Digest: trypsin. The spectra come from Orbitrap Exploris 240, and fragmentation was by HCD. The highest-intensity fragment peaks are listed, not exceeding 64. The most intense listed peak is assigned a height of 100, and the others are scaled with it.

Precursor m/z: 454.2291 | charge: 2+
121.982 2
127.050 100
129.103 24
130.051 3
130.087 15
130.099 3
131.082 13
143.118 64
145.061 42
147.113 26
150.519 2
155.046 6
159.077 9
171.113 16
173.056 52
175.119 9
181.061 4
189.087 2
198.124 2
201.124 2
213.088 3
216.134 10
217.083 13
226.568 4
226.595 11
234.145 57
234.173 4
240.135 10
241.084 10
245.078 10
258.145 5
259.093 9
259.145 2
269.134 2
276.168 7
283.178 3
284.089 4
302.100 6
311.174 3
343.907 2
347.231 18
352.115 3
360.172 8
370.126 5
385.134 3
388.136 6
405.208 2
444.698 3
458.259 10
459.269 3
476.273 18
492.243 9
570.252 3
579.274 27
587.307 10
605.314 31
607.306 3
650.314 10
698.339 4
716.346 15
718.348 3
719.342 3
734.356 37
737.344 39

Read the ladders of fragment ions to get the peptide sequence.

From precursor m/z 454.2291 and charge 2+, the neutral mass comes to 906.444 Da.

y series, C-terminal end first, starting from the mass of water plus a proton (19.018):
y1 175.119: +156.101 = R
y2 276.168: +101.049 = T
y3 405.208: +129.040 = E
y4 492.243: +87.035 = S
y5 579.274: +87.031 = S
y6 650.314: +71.040 = A
y7 737.344: +87.030 = S
Step from the last y ion to MH+: 170.11 = perhaps A + V, or G + L/I (order unknown)

Starting from a proton (1.007), the b series reads from the N-terminus:
b2 171.113: +170.106 = perhaps A + V, or G + L/I (order unknown)
b3 258.145: +87.032 = S

These steps get as far as [170.106]SASSETR, leaving the gaps open.

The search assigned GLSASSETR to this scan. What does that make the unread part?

170.106 = GL (calculated 170.106)
The peptide's calculated mass is 906.441 Da.

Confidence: high, 99%
Fragment matches:
143.118	a2+
171.113	b2+
175.119	y1+
240.135	b3-H2O+
258.145	b3+
276.168	y2+
311.174	b4-H2O+
360.172	y7-H2O++
405.208	y3+
492.243	y4+
579.274	y5+
650.314	y6+
737.344	y7+
Likely co-fragmented peptide: GDEEELSK [z=2] - y1+ 147.113, b2+ 173.056, y2+ 234.145, b3+ 302.100, y3+ 347.231, y4+ 476.273, y5+ 605.314, y6+ 734.356